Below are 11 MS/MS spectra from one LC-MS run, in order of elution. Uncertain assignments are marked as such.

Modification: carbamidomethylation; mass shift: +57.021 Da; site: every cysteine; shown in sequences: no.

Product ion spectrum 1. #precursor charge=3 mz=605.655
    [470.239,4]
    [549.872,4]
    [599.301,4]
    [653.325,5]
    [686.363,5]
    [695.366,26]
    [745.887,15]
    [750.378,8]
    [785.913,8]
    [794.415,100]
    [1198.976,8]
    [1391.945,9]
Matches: no reliable match

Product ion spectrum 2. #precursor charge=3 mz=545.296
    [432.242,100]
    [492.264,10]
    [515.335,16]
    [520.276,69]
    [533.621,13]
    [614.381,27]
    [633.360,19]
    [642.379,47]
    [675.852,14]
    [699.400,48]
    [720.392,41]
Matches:
#1 RFAGPLGTNSISTNAK [fairly high]
Peptide ends: one end was not made by the enzyme | Order not shown by the fragments: R1-G4, P5-L6, T8-N9, S12-K16
What each peak is:
b4: 432.24
b10-H2O^2: 492.26
y5: 520.28
a6: 614.38
y6: 633.36
b6: 642.38
b7: 699.40
y7: 720.39

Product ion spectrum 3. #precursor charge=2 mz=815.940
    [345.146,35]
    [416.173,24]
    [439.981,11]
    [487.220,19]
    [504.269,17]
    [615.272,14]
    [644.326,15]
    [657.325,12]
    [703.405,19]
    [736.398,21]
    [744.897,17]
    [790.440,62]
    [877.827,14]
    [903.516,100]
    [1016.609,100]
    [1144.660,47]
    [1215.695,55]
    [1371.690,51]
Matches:
#1 AASDAAQLISAKEDIK [high]
Peptide ends: one end was not made by the enzyme | Order not shown by the fragments: S3-D4, A11-K12, E13-D14, I15-K16
What each peak is:
b4: 345.15
b5: 416.17
b6: 487.22
y4: 504.27
b7: 615.27
y6: 703.41
y14-NH3^2: 736.40
y14^2: 744.90
y7: 790.44
y8: 903.52
y9: 1016.61
y10: 1144.66
y11: 1215.70
b14: 1371.69

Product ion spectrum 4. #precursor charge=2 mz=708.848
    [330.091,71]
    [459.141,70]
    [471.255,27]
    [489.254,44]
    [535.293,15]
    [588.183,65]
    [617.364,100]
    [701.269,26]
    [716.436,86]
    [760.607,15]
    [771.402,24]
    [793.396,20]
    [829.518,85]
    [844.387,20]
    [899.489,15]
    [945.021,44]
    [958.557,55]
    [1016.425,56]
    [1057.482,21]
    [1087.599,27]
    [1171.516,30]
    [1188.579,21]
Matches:
#1 (fo)-GDEEELVKENVK [fairly high]
Organism: Arabidopsis thaliana | Order not shown by the fragments: G1-E3, K8-E9, V11-K12
What each peak is:
b3: 330.09
b4: 459.14
y4-H2O: 471.26
y9-H2O^2: 535.29
b5: 588.18
y5: 617.36
b6: 701.27
y6: 716.44
y7: 829.52
y8: 958.56
b9: 1057.48
y9: 1087.60
b10: 1171.52

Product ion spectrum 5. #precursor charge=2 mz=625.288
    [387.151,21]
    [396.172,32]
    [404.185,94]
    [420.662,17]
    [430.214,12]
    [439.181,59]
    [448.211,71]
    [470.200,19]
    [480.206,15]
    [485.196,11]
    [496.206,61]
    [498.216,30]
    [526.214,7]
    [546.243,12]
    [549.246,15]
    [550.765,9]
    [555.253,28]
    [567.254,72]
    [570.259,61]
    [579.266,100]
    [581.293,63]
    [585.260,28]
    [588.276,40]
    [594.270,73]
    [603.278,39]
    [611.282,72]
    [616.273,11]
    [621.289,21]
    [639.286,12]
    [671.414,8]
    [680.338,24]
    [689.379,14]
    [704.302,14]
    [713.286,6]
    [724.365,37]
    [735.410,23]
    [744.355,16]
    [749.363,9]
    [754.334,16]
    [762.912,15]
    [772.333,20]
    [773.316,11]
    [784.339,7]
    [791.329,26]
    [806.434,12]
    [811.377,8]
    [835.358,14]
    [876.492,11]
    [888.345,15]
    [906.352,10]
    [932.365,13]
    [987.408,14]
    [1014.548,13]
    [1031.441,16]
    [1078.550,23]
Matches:
#1 SLVDSLYGTDR, carrying an aluminium ion in place of three protons (+23.958 Da) at an undetermined site [low]
What each peak is:
b4: 439.18
y4: 448.21
a5: 498.22
b5: 526.21
y5: 611.28
precursor-H2O^2: 616.27
b6-H2O: 621.29
b6: 639.29
y6: 724.37
b7-H2O: 784.34
y8-H2O: 932.37
y9-H2O: 1031.44

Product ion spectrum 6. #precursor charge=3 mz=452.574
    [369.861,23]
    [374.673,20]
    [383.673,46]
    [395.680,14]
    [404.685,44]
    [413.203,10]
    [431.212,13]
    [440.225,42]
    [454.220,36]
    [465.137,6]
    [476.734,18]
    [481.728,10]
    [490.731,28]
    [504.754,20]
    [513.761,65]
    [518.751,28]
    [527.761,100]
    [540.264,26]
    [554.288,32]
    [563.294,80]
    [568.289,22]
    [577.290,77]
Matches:
#1 GDRGELRVFVIA and an aluminium ion in place of three protons (+23.958 Da), position not fixed by the fragments [low]
What each peak is:
b7-H2O^2: 395.68
b7^2: 404.69
b8^2: 454.22
b9-H2O^2: 518.75
b9^2: 527.76
b10-H2O^2: 568.29
b10^2: 577.29

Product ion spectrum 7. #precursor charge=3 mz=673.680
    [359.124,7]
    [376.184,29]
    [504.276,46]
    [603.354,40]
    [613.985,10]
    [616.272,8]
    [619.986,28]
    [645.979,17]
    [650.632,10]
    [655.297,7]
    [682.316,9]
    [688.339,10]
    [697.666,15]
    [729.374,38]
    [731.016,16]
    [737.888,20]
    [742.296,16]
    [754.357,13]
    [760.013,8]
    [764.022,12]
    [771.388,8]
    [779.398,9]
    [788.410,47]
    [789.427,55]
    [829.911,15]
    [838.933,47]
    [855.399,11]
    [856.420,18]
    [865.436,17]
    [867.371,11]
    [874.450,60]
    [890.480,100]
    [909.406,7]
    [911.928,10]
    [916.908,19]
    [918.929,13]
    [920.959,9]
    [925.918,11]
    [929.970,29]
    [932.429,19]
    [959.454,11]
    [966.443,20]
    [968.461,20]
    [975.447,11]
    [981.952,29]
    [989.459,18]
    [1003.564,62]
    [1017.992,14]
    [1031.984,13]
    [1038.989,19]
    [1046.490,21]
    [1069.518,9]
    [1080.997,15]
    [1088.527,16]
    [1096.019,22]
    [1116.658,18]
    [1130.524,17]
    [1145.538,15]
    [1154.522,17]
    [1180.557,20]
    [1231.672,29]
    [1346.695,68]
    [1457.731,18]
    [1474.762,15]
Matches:
#1 AAQATTQDDLLTWVKNDK isolated at M+1 [high]
Order not shown by the fragments: A1-Q3, N16-K18
What each peak is:
QDD internal: 359.12
y3: 376.18
y4: 504.28
y5: 603.35
b7-NH3: 655.30
y12-NH3^2: 729.37
y12^2: 737.89
y13-H2O^2: 779.40
y13^2: 788.41
y6: 789.43
y14-H2O^2: 829.91
y14^2: 838.93
y15-H2O^2: 865.44
y15^2: 874.45
y7: 890.48
y16-NH3^2: 929.97
y8: 1003.56
y9: 1116.66
y10: 1231.67
y11: 1346.70
y12-NH3: 1457.73
y12: 1474.76

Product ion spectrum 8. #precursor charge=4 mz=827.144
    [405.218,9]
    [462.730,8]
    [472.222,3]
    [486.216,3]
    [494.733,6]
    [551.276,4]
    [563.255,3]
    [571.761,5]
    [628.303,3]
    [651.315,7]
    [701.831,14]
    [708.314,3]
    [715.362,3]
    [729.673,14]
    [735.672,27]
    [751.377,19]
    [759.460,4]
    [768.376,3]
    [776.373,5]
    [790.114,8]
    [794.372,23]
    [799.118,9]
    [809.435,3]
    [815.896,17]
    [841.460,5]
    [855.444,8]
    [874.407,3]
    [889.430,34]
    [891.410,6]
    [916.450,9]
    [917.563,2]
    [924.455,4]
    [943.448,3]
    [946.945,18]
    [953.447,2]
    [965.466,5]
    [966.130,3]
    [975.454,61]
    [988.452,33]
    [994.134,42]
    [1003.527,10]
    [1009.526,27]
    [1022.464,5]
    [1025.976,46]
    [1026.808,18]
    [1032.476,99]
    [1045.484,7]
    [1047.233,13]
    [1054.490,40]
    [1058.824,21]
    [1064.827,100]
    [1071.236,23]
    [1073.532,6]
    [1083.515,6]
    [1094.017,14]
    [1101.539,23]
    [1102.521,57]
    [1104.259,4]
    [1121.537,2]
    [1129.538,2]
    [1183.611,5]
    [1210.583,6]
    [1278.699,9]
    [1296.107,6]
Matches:
#1 LPDSFRPSSNPGTGDFEVTYVDDTM(diox)RITR [medium]
What each peak is:
y6^2: 405.22
y7^2: 462.73
b10^2: 551.28
b12^2: 628.30
y10^2: 651.32
y11^2: 701.83
y19^3: 735.67
y12^2: 751.38
y6: 809.44
y13^2: 815.90
y14^2: 889.43
y7: 924.46
b18-H2O^2: 943.45
y15^2: 946.95
y16^2: 975.45
y26^3: 994.13
y8-NH3: 1022.46
y17^2: 1025.98
y27^3: 1032.48
y18-H2O^2: 1045.48
y18^2: 1054.49
y28^3: 1064.83
b10-H2O: 1083.52
y19-H2O^2: 1094.02
b10: 1101.54
precursor^3: 1102.52
y9-NH3: 1121.54

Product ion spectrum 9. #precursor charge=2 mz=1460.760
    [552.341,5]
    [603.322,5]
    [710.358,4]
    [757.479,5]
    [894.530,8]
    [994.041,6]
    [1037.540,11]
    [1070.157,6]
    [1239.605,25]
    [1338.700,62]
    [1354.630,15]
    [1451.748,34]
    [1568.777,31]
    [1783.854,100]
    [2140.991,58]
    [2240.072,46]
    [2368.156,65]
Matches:
#1 IEPLVKVDEISQTIDSDSFTVQNSVR isolated at M+1 [fairly high]
Order not shown by the fragments: I1-V5, E9-I10, S11-Q12, T13-I14, S16-D17, S18-V21, Q22-R26
What each peak is:
b5: 552.34
y5: 603.32
b8: 894.53
y9: 1037.54
y11: 1239.61
y12: 1354.63
precursor-NH3^2: 1451.75
y14: 1568.78
y16: 1783.85
y19: 2140.99
y20: 2240.07
y21: 2368.16

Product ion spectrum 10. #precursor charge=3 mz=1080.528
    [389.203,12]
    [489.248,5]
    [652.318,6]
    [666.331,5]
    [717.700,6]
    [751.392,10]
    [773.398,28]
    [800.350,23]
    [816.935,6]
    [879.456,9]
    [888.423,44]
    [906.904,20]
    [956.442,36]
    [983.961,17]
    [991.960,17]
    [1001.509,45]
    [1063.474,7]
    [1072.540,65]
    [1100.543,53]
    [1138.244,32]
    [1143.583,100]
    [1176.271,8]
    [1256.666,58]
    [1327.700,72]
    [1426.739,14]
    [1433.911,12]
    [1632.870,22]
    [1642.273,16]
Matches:
#1 SRGFGFVQM(ox)SNENEVNVAIAALDGQNLEGR isolated at M+1 [fairly high]
Order not shown by the fragments: S1-F6, M9-E14, V15-N16, G24-R30
What each peak is:
b6: 652.32
b7: 751.39
y7: 773.40
b14^2: 800.35
b8: 879.46
y8: 888.42
b16^2: 906.90
b17^2: 956.44
b18^2: 991.96
y9: 1001.51
y10: 1072.54
y11: 1143.58
y12: 1256.67
y13: 1327.70

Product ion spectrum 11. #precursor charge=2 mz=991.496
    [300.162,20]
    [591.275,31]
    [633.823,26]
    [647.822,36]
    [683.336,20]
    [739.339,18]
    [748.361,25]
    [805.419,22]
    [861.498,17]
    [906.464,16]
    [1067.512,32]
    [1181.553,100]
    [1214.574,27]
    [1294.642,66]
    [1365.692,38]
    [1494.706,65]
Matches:
#1 IDVFSKDFDNIAEVELGA [fairly high]
Peptide ends: one end was not made by the enzyme | Order not shown by the fragments: I1-D7, F8-D9, V14-A18
What each peak is:
b10^2: 591.28
b11^2: 647.82
b12^2: 683.34
b13-NH3^2: 739.34
b7: 805.42
b9: 1067.51
b10: 1181.55
b11: 1294.64
b12: 1365.69
b13: 1494.71

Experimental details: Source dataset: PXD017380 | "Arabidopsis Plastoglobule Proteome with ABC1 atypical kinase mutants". Taxon: Arabidopsis thaliana. Conditions of this sample: strain: Col-0; time: 2.5 weeks growth; medium: soil, 16 hour photoperiod. The enzyme used for digestion was trypsin. The data come from Q Exactive.